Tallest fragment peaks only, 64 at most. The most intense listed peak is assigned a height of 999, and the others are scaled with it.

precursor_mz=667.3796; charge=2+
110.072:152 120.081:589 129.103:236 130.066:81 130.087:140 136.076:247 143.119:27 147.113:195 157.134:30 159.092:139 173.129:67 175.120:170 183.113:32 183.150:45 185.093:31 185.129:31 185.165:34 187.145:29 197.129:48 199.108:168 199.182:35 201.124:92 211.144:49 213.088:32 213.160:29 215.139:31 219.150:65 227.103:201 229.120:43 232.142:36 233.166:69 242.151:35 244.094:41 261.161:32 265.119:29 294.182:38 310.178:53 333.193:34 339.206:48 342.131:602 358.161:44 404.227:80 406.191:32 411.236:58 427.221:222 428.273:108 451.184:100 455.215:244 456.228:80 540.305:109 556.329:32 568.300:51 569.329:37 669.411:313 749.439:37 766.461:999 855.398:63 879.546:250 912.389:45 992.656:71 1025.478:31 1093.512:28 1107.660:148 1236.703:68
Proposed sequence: PEDILPLQPVGR
Match confidence: 85%
Not ruled out: PEDIIPLQPVGR (confidence 15%)
Leucine and isoleucine cannot be told apart here.
Elemental formula: C60H100N16O18
Theoretical neutral mass: 1332.7402 Da
Error: +3.4 ppm
Residues whose order the peaks leave open: L7-V10
Peaks accounted for (best match): 175.120 y1 | 232.142 y2 | 669.411 y6 | 766.461 y7 | 879.546 y8 | 1107.660 y10 | 1236.703 y11 | 227.103 b2 | 342.131 b3 | 455.215 b4 | 568.300 b5 | 411.236 y4-NH3 | 749.439 y7-NH3 | 199.108 a2 | 427.221 a4 | 540.305 a5 | 183.150 int(LP-CO) | 197.129 int(PV) | 201.124 int(DI-CO) | 211.144 int(LP) | 229.120 int(DI) | 242.151 int(LQ) | 339.206 int(PLQ) | 358.161 int(EDI)

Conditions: Digested with trypsin. Ions fragmented via HCD.